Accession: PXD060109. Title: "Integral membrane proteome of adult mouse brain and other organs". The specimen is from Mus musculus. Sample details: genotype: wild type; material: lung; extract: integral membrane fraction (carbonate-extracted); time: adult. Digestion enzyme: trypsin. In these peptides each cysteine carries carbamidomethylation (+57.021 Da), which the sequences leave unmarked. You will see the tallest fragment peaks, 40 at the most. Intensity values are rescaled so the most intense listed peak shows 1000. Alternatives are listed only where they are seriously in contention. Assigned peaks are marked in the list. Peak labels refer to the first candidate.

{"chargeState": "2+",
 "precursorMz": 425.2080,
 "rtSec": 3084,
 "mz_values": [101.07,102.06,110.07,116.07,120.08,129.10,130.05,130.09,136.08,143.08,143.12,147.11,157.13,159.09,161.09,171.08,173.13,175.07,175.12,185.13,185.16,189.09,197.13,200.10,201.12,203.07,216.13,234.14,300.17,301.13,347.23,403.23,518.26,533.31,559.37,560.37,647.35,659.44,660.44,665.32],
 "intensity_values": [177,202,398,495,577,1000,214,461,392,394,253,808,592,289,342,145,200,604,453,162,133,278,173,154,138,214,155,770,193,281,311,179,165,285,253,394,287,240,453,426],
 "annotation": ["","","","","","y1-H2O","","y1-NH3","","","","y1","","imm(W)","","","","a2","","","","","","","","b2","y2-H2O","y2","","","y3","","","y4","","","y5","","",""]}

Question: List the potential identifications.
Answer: DSNWISK (secure)

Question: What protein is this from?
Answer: Transferrin receptor protein 1 (Tfrc, Q62351), residues 528 to 534.

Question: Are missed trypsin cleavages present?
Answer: Missed cleavages: none.

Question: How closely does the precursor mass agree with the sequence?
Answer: -1.6 ppm, based on a calculated m/z of 425.2087.